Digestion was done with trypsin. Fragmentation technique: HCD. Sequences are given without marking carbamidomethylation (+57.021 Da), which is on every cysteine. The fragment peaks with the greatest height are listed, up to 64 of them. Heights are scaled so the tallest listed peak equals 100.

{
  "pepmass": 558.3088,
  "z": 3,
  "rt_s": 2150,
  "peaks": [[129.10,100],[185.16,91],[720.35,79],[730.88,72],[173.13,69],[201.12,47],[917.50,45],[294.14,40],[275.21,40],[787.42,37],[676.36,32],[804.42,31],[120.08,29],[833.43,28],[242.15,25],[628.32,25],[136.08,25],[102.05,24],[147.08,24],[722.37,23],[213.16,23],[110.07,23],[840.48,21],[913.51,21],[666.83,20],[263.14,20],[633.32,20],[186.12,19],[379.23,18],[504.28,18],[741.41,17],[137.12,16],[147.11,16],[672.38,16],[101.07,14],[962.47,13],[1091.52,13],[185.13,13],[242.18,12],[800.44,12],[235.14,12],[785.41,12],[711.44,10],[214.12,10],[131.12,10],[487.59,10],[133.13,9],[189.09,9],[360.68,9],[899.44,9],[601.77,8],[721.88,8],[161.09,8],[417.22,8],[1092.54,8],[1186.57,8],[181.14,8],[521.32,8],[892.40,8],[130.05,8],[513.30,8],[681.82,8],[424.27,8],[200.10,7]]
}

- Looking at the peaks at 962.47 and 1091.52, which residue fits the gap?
  Observed 129.05, residue mass 129.04, matched to glutamate (E).

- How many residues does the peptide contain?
  Residues: 14.

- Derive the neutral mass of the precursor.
  (m/z − 1.00728) × 3 = 1671.905 Da.

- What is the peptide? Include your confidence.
  - VIKLQEELSENDKK	99%

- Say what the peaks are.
  101.07 is Imm-Q, 102.05 is Imm-E, 129.10 is y1-H2O, 147.11 is y1, 185.16 is a2, 213.16 is b2, 275.21 is y2, 360.68 is y6++, 417.22 is y7++, 487.59 is y12+++, 504.28 is y4, 601.77 is y10-NH3++, 633.32 is y5, 666.83 is y11++, 711.44 is b6, 720.35 is y6, 721.88 is y12-H2O++, 722.37 is y12-NH3++, 730.88 is y12++, 787.42 is y13++, 833.43 is y7, 840.48 is b7, 962.47 is y8, 1091.52 is y9